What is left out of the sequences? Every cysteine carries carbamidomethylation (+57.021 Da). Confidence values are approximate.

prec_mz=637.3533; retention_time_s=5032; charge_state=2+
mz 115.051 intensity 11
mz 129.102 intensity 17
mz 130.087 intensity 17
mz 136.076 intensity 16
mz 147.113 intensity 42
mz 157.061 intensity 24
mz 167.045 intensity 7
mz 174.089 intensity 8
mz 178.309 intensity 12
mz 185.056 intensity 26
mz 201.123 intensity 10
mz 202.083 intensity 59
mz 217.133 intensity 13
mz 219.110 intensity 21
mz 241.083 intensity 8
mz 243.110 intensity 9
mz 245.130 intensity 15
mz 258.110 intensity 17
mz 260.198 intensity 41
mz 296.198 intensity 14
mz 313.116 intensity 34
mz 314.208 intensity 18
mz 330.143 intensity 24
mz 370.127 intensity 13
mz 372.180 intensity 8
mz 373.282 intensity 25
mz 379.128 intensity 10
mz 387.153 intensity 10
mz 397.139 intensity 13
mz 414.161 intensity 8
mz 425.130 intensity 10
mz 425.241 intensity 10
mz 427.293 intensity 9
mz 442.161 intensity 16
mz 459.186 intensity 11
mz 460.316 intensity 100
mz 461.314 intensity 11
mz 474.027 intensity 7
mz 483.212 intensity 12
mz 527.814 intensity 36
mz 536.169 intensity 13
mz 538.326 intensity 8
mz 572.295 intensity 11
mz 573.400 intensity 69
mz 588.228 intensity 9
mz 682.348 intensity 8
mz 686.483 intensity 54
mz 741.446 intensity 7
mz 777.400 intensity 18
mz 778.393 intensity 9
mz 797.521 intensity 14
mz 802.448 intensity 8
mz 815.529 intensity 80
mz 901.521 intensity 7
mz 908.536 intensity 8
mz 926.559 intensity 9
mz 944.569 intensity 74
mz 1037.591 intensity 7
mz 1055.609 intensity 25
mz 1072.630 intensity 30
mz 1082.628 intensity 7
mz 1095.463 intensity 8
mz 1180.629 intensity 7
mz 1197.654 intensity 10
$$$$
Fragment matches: 147.113 [y1 +K] | 260.198 [y2 +L] | 373.282 [y3 +L] | 460.316 [y4 +S] | 573.400 [y5 +I] | 686.483 [y6 +I] | 815.529 [y7 +E] | 944.569 [y8 +E] | 1072.630 [y9 +Q] | 202.083 [b2 +SN] | 330.143 [b3 +Q] | 459.186 [b4 +E] | 588.228 [b5 +E] | 129.102 [y1-H2O] | 130.087 [y1-NH3] | 797.521 [y7-H2O] | 926.559 [y8-H2O] | 1055.609 [y9-NH3] | 527.814 [y9-H2O++] | 185.056 [b2-NH3] | 313.116 [b3-NH3] | 442.161 [b4-NH3] | 174.089 [a2] | 201.123 [internal-IS] | 243.110 [internal-NQ] | 258.110 [internal-QE] | 296.198 [internal-IIS-H2O] | 314.208 [internal-IIS] | 372.180 [internal-EEI] | 387.153 [internal-QEE] | 427.293 [internal-IISL]
Leading candidate: SNQEEIISLLK [99%]
Elemental formula: C55H96N14O20
Mass error: -0.4 ppm
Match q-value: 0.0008
Precursor neutral mass: 1272.692 Da
Stretches of unproven order: S1-N2

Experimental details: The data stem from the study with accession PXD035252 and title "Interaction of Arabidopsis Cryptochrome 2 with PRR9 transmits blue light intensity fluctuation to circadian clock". The biological source of the sample is Arabidopsis thaliana. The study asks how blue light intensity reaches the Arabidopsis circadian clock, showing that CRY2 binds the clock protein PRR9 and limits its phosphorylation. Immunoprecipitation-mass spectrometry of PRR9-GFP from blue-light-exposed transgenic seedlings, in biological replicates, was used to map in vivo PRR9 phosphorylation sites. Sample conditions: genotype: PRR9:PRR9-GFP transgenic; material: seedlings; treatment: blue light 40 µmol m-2 s-1; time: 5 h blue light from ZT0 (ZT5); medium: MS medium with 3% sucrose; extract: GFP-Trap immunoprecipitation of PRR9-GFP, on-bead trypsin digest. The protein sample was treated with trypsin for digestion. MS2 spectra: HCD, acquired on Orbitrap Fusion Lumos.